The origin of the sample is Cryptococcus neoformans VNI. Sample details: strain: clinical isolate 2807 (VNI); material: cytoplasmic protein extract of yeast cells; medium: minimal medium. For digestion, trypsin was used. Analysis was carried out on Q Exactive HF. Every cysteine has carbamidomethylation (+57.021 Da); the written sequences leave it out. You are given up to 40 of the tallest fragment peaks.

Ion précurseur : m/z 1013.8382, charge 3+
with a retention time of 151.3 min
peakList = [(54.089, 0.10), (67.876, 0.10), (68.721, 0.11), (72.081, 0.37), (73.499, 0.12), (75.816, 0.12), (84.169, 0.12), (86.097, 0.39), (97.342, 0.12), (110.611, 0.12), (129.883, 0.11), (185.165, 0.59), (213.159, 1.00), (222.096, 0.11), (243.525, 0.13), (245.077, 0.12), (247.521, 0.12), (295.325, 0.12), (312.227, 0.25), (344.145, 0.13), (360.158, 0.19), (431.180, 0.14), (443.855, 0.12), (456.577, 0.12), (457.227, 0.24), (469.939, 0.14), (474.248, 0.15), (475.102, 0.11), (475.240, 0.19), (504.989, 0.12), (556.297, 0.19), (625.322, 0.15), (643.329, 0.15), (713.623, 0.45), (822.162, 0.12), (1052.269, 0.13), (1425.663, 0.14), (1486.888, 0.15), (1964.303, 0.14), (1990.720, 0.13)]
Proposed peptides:
#1 LVVDESPSDDNSVAILHPNTMEALGLFR (confidence 0.60)
Observed mass: 3038.493 Da
Annotated peaks:
- imm. V, 72.081
- imm. L/I, 86.097
- a2, 185.165
- b2, 213.159
- int. DE, 245.077
- b3, 312.227
- int. VDE, 344.145
- int. VDES, 431.180
- b5, 556.297
- b6-H2O, 625.322
- b6, 643.329